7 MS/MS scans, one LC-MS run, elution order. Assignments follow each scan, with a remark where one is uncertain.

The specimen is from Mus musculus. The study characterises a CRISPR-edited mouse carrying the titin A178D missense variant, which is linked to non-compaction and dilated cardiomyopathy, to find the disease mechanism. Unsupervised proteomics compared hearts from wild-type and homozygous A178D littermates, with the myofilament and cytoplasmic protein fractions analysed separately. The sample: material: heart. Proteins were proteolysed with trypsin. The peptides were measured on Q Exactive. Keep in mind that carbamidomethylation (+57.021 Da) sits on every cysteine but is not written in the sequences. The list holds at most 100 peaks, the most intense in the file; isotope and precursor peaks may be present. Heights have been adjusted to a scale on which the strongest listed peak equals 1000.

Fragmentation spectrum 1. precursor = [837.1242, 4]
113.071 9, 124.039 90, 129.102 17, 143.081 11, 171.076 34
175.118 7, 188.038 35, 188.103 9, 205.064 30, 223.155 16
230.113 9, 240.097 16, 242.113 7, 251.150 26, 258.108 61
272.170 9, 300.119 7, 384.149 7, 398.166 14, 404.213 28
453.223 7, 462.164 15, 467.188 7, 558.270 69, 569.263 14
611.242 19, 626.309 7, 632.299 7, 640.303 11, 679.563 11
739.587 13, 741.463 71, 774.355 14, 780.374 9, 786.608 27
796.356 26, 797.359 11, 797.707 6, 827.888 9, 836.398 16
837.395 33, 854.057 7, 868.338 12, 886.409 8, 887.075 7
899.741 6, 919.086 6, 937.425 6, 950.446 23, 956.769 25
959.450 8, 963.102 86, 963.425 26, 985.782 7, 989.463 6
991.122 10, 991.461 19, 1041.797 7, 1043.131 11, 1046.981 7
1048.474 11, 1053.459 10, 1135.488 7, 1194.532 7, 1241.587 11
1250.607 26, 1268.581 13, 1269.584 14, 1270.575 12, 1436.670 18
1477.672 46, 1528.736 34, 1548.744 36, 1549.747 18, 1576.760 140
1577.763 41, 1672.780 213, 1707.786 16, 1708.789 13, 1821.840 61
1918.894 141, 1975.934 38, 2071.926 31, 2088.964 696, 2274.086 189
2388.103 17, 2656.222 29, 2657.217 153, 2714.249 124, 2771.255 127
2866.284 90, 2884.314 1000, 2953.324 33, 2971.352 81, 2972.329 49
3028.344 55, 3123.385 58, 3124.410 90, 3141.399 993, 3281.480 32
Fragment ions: 143.081 internal P[Oxidation]G-28, 171.076 internal P[Oxidation]G, 175.118 y1, 205.064 b2, 240.097 internal P[Oxidation]GS-18, 242.113 internal GPS, 258.108 internal P[Oxidation]GS, 272.170 y2, 384.149 internal PGND, 398.166 b5-64, 462.164 b5, 569.263 internal PGNDGK, 640.303 y20^3, 774.355 y16-17^2, 854.057 y27^3, 886.409 y28^3, 991.122 y32^3, 991.461 y32^3 13C, 1250.607 y13, 1436.670 y15, 1477.672 y32-17^2, 1821.840 y19, 1918.894 y20, 1975.934 y21, 2071.926 y22-17, 2088.964 y22, 2274.086 y24, 2657.217 y28, 2714.249 y29, 2771.255 y30, 2866.284 y31-18, 2884.314 y31, 2953.324 y32-18, 2971.352 y32, 3028.344 y33, 3123.385 y34-18, 3124.410 y34-18 13C, 3141.399 y34
ID: GM[Oxidation]P[Oxidation]GSP[Oxidation]GGPGNDGKP[Oxidation]GPP[Oxidation]GSQGESGRP[Oxidation]GPP[Oxidation]GPSGPR (prob. 0.25); else anything else (prob. 0.75)

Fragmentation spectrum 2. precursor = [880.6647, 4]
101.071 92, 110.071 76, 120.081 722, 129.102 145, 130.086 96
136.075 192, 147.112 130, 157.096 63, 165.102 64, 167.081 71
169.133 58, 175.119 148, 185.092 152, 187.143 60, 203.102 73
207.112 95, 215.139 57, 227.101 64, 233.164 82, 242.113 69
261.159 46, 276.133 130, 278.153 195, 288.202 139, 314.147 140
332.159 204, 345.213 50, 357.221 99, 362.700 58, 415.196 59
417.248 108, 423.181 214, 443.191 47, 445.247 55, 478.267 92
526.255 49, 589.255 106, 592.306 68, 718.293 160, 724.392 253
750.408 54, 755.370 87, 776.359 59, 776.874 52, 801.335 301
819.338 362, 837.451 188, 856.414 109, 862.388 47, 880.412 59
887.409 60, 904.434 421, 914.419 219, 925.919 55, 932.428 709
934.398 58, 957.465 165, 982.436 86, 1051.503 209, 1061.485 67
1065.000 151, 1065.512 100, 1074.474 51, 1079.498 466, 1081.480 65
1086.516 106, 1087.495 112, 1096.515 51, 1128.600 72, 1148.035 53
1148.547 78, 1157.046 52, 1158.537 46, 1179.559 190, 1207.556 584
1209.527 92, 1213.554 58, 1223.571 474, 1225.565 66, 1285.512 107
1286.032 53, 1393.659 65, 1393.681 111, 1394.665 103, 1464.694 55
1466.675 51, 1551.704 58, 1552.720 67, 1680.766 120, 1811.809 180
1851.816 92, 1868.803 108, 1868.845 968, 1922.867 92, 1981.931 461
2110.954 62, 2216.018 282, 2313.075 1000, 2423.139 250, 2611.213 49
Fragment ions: 101.071 imm Q, 110.071 imm H, 120.081 imm F, 129.102 y1-18, 130.086 y1-17, 136.075 imm Y, 147.112 y1, 157.096 internal PS-28, 167.081 internal PS-18, 185.092 internal PS, 187.143 internal TL-28, 203.102 internal TT, 215.139 internal TL, 227.101 internal PE, 233.164 internal LF-28, 261.159 internal LF, 276.133 internal FQ, 278.153 y2, 314.147 internal PSF-18, 332.159 internal PSF, 478.267 y4, 589.255 b4, 592.306 y5, 718.293 b5, 755.370 y6, 776.359 y14^2, 801.335 b6-18, 819.338 b6, 856.414 y7, 904.434 a7, 914.419 b7-18, 925.919 y17-18^2, 932.428 b7, 957.465 y8, 1051.503 a8, 1061.485 b8-18, 1065.000 y19^2, 1079.498 b8, 1081.480 b28^3, 1086.516 y9, 1148.035 y21-18^2, 1148.547 y21-18^2 13C, 1157.046 y21^2, 1179.559 a9, 1207.556 b9, 1223.571 y10, 1393.681 y12, 1464.694 y13, 1680.766 y15, 1811.809 y16, 1851.816 y17-17, 1868.845 y17, 1981.931 y18, 2110.954 y19-18, 2216.018 y20, 2313.075 y21, 2423.139 y22-18
ID: [Formyl]-FRCPETLFQPSFIGMESAGIHETTYNSIMK (prob. 0.75); else anything else (prob. 0.25)

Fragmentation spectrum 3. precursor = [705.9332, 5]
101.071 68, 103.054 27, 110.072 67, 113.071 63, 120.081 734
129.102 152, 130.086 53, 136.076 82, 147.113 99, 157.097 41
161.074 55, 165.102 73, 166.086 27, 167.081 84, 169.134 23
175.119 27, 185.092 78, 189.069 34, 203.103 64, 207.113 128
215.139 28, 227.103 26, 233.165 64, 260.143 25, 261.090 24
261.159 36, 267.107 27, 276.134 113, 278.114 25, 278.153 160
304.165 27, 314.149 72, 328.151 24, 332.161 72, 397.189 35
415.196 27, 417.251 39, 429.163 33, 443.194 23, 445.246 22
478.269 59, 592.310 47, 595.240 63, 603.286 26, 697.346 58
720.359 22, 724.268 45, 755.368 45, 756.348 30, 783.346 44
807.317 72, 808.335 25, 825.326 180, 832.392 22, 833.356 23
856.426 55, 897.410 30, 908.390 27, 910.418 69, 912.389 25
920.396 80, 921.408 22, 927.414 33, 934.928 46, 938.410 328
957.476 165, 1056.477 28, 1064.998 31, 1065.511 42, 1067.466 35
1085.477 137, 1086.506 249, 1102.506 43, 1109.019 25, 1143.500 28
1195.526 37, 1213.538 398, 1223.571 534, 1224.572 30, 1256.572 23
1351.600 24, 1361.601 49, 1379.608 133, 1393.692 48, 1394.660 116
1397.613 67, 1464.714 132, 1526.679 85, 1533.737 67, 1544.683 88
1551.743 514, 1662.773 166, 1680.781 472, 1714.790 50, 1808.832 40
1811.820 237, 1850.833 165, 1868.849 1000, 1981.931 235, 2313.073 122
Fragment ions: 101.071 imm Q, 110.072 imm H, 120.081 imm F, 129.102 y1-18, 130.086 y1-17, 136.076 imm Y, 147.113 y1, 157.097 internal PS-28, 161.074 internal GM-28, 167.081 internal PS-18, 185.092 internal PS, 189.069 internal GM, 203.103 internal TT, 227.103 internal PE, 233.165 internal FI-28, 260.143 y2-18, 261.090 internal ME, 261.159 internal FI, 267.107 internal HE, 276.134 internal FQ, 278.114 internal YN, 278.153 y2, 314.149 internal PSF-18, 328.151 internal PET, 332.161 internal PSF, 445.246 internal PSFI, 478.269 y4, 592.310 y5, 603.286 y10-18^2, 697.346 y12^2, 755.368 y6, 832.392 y15-17^2, 856.426 y7, 897.410 y16-18^2, 910.418 a7, 920.396 b7-18, 934.928 y17^2, 938.410 b7, 957.476 y8, 1056.477 y19-17^2, 1064.998 y19^2, 1067.466 b8-18, 1085.477 b8, 1086.506 y9, 1143.500 b20-17^2, 1195.526 b9-18, 1213.538 b9, 1223.571 y10, 1224.572 y10 13C, 1379.608 b11-18, 1393.692 y12, 1397.613 b11, 1464.714 y13, 1526.679 b12-18, 1533.737 y14-18, 1544.683 b12, 1551.743 y14, 1662.773 y15-18, 1680.781 y15, 1714.790 b14, 1811.820 y16, 1850.833 y17-18, 1868.849 y17, 1981.931 y18, 2313.073 y21
ID: FRCPETFFQPSFIGMESAGIHETTYNSIMK (prob. 0.75); else anything else (prob. 0.25)

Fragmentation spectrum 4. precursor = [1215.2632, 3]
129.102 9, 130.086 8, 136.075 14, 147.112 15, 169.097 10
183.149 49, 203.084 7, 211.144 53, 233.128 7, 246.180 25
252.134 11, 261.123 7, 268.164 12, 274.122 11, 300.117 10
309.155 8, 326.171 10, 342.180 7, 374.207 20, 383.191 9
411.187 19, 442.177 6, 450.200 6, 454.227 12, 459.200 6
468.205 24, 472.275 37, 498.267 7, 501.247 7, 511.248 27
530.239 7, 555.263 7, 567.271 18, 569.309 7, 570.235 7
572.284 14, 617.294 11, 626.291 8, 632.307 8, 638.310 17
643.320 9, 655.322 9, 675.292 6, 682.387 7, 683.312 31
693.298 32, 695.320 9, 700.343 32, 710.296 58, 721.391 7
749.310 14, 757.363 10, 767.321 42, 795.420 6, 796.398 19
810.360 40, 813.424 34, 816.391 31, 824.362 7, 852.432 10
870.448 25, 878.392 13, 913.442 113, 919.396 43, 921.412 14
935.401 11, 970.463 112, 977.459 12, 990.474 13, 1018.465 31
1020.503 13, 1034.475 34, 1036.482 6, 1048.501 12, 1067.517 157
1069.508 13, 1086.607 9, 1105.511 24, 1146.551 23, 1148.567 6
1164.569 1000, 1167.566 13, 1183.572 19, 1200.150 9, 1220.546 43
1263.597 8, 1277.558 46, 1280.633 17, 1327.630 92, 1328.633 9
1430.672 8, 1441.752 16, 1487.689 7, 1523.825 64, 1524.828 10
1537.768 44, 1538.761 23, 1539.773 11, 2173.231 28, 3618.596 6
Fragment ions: 129.102 y1-18, 130.086 y1-17, 136.075 imm Y, 147.112 y1, 169.097 internal PA, 183.149 internal PI-28, 203.084 b2, 211.144 internal PI, 233.128 internal YP-28, 246.180 y2, 252.134 internal GPP, 261.123 internal YP, 268.164 internal IGP, 274.122 b3, 300.117 internal SDP, 326.171 internal DPI, 374.207 internal PIY, 383.191 internal DPAV, 411.187 internal PPSE, 442.177 internal PPSC, 472.275 y4, 501.247 b5, 511.248 internal PAVAGD, 555.263 b6-17, 572.284 b6, 626.291 b7-17, 632.307 y5, 643.320 b7, 683.312 b8-17, 700.343 b8, 795.420 b9-18, 796.398 b9-17, 813.424 b9, 816.391 y7, 852.432 b10-18, 870.448 b10, 913.442 y8, 970.463 y9, 1067.517 y10, 1146.551 y11-18, 1164.569 y11, 1263.597 b14-17, 1280.633 b14, 1327.630 y12, 1328.633 y12 13C, 1537.768 y14, 1538.761 y14 13C, 1539.773 y14 13C2
ID: AMAINAAGIGPPSEP[Oxidation]SDPAVAGDPIYPPGPPSCPEVK selected as M+1 (prob. 0.35); else AMAINAAGIGPPSEPSDP[Oxidation]AVAGDPIYPPGPPSCPEVK selected as M+1 (prob. 0.35); else AMAINAAGIGP[Oxidation]PSEPSDPAVAGDPIYPPGPPSCPEVK selected as M+1 (prob. 0.10); else AMAINAAGIGPP[Oxidation]SEPSDPAVAGDPIYPPGPPSCPEVK selected as M+1 (prob. 0.10)
These differ only in where the modification sits.
Taxon: Mus musculus

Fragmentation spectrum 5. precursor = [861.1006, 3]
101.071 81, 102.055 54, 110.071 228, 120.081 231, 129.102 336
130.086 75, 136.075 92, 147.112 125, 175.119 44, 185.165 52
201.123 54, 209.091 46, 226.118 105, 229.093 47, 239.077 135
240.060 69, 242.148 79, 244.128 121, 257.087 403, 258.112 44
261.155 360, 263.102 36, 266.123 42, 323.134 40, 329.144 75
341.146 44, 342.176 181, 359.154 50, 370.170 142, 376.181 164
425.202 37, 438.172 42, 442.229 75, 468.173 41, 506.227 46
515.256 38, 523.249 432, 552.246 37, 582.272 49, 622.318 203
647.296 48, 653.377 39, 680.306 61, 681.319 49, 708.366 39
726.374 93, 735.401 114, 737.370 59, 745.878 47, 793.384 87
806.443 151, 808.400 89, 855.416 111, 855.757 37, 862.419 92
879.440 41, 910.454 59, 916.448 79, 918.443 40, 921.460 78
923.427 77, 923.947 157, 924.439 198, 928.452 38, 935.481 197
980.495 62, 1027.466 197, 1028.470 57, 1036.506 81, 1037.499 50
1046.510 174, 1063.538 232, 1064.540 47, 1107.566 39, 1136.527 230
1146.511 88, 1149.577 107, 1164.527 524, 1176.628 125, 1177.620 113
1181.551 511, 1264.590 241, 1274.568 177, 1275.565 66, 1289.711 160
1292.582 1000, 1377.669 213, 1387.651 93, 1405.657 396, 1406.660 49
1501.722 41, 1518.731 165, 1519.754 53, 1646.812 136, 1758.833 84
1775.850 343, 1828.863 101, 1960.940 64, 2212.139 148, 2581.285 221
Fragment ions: 101.071 imm Q, 102.055 imm E, 110.071 imm H, 120.081 imm F, 129.102 y1-18, 130.086 y1-17, 147.112 y1, 229.093 a2, 239.077 b2-18, 240.060 b2-17, 242.148 internal QL, 244.128 y2-17, 257.087 b2, 261.155 y2, 263.102 internal FD, 266.123 internal HQ, 329.144 internal QEA, 342.176 a3, 359.154 y3-17, 370.170 b3, 376.181 y3, 438.172 internal GDHQ, 442.229 internal IQEA, 468.173 b4-17, 506.227 y4-17, 523.249 y4, 622.318 y5, 708.366 b6-18, 726.374 b6, 735.401 y6, 806.443 y7, 855.416 b7, 923.947 b16^2, 928.452 y16^2, 935.481 y8, 980.495 b17^2, 1027.466 b9, 1028.470 b9 13C, 1046.510 y9-17, 1063.538 y9, 1064.540 y9 13C, 1136.527 a10, 1146.511 b10-18, 1164.527 b10, 1176.628 y10, 1264.590 a11, 1274.568 b11-18, 1275.565 b11-18 13C, 1289.711 y11, 1292.582 b11, 1377.669 a12, 1387.651 b12-18, 1405.657 b12, 1406.660 b12 13C, 1501.722 b13-17, 1646.812 b14, 1758.833 b15-17, 1775.850 b15, 1828.863 b16-18, 2212.139 y19, 2581.285 p
ID: [Formyl]-NNIDKLEGDHQLIQEALVFDNK (prob. 0.90)
Taxon: Mus musculus
Order not shown by the fragments: N1-N2, D4-L6, G8-D9

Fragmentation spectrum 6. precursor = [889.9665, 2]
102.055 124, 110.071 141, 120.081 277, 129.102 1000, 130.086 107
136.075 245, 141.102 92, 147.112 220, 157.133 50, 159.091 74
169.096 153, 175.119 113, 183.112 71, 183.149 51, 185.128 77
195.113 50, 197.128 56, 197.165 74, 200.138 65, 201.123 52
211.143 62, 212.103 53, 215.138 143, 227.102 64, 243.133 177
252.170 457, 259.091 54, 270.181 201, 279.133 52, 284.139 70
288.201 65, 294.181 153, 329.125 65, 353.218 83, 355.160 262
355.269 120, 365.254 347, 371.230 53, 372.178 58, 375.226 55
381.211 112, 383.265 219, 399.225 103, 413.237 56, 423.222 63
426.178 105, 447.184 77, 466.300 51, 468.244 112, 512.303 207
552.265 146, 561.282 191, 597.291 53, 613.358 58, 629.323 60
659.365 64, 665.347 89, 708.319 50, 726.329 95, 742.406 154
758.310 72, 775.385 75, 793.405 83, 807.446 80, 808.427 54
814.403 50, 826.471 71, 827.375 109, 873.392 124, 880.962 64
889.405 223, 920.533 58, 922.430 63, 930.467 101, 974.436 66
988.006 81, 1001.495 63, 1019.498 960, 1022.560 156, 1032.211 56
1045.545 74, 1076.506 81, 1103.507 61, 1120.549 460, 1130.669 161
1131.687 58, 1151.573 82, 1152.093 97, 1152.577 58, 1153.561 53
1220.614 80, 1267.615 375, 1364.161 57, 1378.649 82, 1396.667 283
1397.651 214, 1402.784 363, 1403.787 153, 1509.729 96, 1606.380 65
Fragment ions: 102.055 imm E, 120.081 imm F, 129.102 y1-18, 130.086 y1-17, 147.112 y1, 215.138 internal IE-28, 227.102 internal PE, 243.133 internal IE, 252.170 b2-18, 259.091 internal EE, 270.181 b2, 294.181 y2, 353.218 internal KIE-18, 355.160 internal PEQ, 355.269 a3, 365.254 b3-18, 371.230 internal KIE, 372.178 internal IEE, 383.265 b3, 423.222 y3, 468.244 internal PEQI, 512.303 b4, 552.265 y4, 659.365 b5, 665.347 y5, 726.329 internal PEQIEE, 742.406 b6-18, 775.385 y6-18, 793.405 y6, 880.962 p-18^2, 1001.495 y8-18, 1019.498 y8, 1103.507 y9-17, 1120.549 y9, 1267.615 y10, 1378.649 y11-18, 1396.667 y11, 1509.729 y12
ID: [Formyl]-IKIEFTPEQIEEFK (prob. 0.90)
Taxon: Mus musculus
Order not shown by the fragments: I1-K2, P7-E8

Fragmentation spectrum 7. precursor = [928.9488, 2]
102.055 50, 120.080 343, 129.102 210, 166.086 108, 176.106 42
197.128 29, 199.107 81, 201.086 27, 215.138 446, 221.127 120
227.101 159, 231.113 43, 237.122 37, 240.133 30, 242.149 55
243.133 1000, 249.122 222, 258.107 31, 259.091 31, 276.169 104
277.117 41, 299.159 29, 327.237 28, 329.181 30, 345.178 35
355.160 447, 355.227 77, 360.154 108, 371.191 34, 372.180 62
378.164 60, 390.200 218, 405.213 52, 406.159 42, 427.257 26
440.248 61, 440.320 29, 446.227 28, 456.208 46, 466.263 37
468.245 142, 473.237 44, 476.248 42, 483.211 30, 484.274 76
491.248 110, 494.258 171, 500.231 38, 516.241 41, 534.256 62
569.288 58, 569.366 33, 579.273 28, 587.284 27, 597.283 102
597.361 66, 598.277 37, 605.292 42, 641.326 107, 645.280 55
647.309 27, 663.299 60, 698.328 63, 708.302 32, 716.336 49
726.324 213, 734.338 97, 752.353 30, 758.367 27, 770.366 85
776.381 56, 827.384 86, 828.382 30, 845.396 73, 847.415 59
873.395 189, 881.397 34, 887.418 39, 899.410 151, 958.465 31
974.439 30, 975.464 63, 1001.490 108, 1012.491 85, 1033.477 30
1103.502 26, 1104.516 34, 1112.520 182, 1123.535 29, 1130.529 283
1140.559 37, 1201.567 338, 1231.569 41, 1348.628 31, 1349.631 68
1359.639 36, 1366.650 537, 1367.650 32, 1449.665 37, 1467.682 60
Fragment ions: 102.055 imm E, 120.080 imm F, 166.086 y1, 199.107 internal TP, 201.086 internal EA, 215.138 a2, 221.127 internal FT-28, 227.101 internal PE, 231.113 internal FT-18, 237.122 y2, 242.149 internal QI, 243.133 b2, 249.122 internal FT, 258.107 internal EQ, 259.091 internal EE, 276.169 internal FK, 277.117 internal EF, 329.181 internal KEA, 355.160 internal PEQ, 360.154 internal EFT-18, 371.191 internal EQI, 378.164 internal EFT, 390.200 b3, 405.213 internal EFK, 406.159 internal EEF, 456.208 internal TPEQ, 468.245 internal PEQI, 473.237 b4-18, 476.248 y4-18, 491.248 b4, 494.258 y4, 500.231 internal EQIE, 534.256 internal EEFK, 597.283 internal PEQIE, 641.326 y5, 726.324 internal PEQIEE, 752.353 y6-18, 770.366 y6, 827.384 b7-18, 828.382 b7-18 13C, 845.396 b7, 881.397 y7-18, 899.410 y7, 1012.491 y8, 1140.559 y9, 1348.628 y11-18, 1349.631 y11-17, 1366.650 y11, 1367.650 y11 13C, 1467.682 y12
ID: IEFTPEQIEEFKEAF (prob. 0.99)
Taxon: Mus musculus
Order not shown by the fragments: I1-E2, P5-E6, K12-E13